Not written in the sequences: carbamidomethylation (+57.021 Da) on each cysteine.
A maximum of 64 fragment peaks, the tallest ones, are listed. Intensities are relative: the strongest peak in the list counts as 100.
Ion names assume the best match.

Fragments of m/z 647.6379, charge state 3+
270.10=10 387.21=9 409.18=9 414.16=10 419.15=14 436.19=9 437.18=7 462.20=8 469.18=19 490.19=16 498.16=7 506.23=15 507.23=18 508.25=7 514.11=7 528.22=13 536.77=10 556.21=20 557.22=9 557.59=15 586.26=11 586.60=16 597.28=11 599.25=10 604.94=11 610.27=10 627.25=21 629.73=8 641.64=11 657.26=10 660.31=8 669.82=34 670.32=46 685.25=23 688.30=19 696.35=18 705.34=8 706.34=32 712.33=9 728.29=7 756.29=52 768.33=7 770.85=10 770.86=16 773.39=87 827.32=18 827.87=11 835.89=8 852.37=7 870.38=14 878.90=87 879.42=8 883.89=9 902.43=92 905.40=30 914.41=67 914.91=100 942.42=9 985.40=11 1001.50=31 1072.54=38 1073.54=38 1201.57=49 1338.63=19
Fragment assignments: 387.21 y7 2+, 469.18 EMAH internal, 506.23 y4, 536.77 y10 2+, 641.64 precursor-H2O 3+, 660.31 y6, 669.82 y12 2+, 670.32 y12 2+ isotope, 696.35 y13-H2O 2+, 705.34 y13 2+, 770.86 y14 2+, 773.39 y7, 870.38 y16-NH3 2+, 878.90 y16 2+, 883.89 b17 2+, 902.43 y8, 905.40 y17-H2O 2+, 914.41 y17 2+, 914.91 y17 2+ isotope, 1001.50 y9, 1072.54 y10, 1073.54 y10 isotope, 1201.57 y11, 1338.63 y12
What it could be:
1) IASEMAHEAVELT[Dehydrated]AAEMR (confidence 85%)
2) something unlisted (confidence 15%)
Molecular formula: C81H133N23O28S2; Error: -11.0 ppm; Cleavages seen: 13 of 17

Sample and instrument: Conditions of this sample: organism: Macaca fascicularis; material: sperm. The sample was digested using trypsin. Instrument: timsTOF Pro.